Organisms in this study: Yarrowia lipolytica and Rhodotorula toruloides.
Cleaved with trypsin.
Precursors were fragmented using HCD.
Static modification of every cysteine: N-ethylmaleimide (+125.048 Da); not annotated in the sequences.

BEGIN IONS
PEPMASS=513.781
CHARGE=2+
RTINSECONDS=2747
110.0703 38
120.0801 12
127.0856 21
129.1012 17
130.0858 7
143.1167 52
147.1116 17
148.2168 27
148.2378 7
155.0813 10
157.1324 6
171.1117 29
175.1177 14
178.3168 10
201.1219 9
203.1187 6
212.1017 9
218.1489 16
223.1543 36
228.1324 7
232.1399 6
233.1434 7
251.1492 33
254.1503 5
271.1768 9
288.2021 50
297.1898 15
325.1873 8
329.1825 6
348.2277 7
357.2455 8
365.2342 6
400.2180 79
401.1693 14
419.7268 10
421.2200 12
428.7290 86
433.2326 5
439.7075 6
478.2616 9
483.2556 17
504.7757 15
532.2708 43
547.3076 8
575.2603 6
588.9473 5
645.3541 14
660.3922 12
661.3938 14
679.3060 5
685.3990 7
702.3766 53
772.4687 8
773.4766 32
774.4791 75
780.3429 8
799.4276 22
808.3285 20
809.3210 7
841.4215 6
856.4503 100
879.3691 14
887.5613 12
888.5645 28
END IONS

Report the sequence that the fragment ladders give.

Precursor neutral mass is 1025.547 Da (m/z 513.781, charge state 2+).

y ions, from the C-terminus, starting at water plus a proton (19.018):
y1 175.1177: +156.0999 = R
y2 288.2021: +113.0844 = L/I
y4 532.2708: +244.0687 = a gap consistent with D + E, or M(+15.99) + P
y5 645.3541: +113.0833 = L/I
y6 702.3766: +57.0225 = G
y7 799.4276: +97.0510 = P
y8 856.4503: +57.0227 = G
Last y ion to MH+: 170.10 = a gap consistent with A + V, or G + L/I

The b-ion series, read from the N-terminus, with a start of 1.007 (one proton):
b2 171.1117: +170.1044 = a gap consistent with A + V, or G + L/I
b3 228.1324: +57.0207 = G
b4 325.1873: +97.0549 = P

Result: <170.1044>GPGL<244.0687>LR, incomplete where a mass is shown. Each L may be isoleucine.

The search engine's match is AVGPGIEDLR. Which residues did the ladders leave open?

170.1044 Da is AV, whose residues add up to 170.106.
244.0687 Da is ED, whose residues add up to 244.070.
The whole peptide comes to 1025.551 Da, against 1025.547 measured.

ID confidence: confident, 99%
Fragment matches: [(127.09, "int. GP-CO"), (143.12, "a2"), (155.08, "int. GP"), (171.11, "b2"), (175.12, "y1"), (212.10, "int. GPG"), (228.13, "b3"), (254.15, "int. VGP"), (271.18, "y2-NH3"), (288.20, "y2"), (297.19, "a4"), (325.19, "b4"), (400.22, "y7++"), (419.73, "y8-H2O++"), (428.73, "y8++"), (478.26, "y9++"), (504.78, "precursor-H2O++"), (532.27, "y4"), (645.35, "y5"), (702.38, "y6"), (799.43, "y7"), (856.45, "y8")]